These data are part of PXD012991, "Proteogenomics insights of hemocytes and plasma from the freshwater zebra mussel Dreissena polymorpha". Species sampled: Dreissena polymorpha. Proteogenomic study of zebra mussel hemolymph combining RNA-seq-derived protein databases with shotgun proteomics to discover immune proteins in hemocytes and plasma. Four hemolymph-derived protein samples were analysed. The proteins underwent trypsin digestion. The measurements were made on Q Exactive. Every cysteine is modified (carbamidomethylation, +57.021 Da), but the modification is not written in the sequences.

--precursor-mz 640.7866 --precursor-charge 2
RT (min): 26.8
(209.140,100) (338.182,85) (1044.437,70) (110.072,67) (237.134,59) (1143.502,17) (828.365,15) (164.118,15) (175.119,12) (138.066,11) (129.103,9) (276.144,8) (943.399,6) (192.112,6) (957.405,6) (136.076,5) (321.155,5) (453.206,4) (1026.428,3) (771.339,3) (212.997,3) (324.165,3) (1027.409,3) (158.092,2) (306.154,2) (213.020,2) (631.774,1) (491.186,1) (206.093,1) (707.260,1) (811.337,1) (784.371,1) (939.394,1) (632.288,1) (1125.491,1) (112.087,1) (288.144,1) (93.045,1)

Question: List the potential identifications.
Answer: HVSEGGGGFDYR [secure]

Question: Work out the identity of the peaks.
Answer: a2 at 209.140; y2 at 338.182; y10 at 1044.437; immonium H at 110.072; b2 at 237.134; y11 at 1143.502; b9 at 828.365; y1 at 175.119; b10 at 943.399; y9 at 957.405; immonium Y at 136.076; y2-NH3 at 321.155; b4 at 453.206; y10-H2O at 1026.428; y7 at 771.339; b3 at 324.165; y10-NH3 at 1027.409; y1-NH3 at 158.092; b3-H2O at 306.154; prec-H2O++ at 631.774; y8-NH3 at 811.337; y9-H2O at 939.394; y11-H2O at 1125.491; immonium R-NH3 at 112.087

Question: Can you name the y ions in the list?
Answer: y1, y2, y7, y9, y10 and y11.

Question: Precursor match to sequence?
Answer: The m/z calculates to 640.7864, so the error is +0.4 ppm.

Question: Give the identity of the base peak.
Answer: The ion observed at m/z 209.140 is a2. It represents the first 2 residues (HV), charge 1+, minus CO.

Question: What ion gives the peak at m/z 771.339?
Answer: The peak at m/z 771.339 comes from y7, that is, the last 7 residues (GGGFDYR), charge 1+.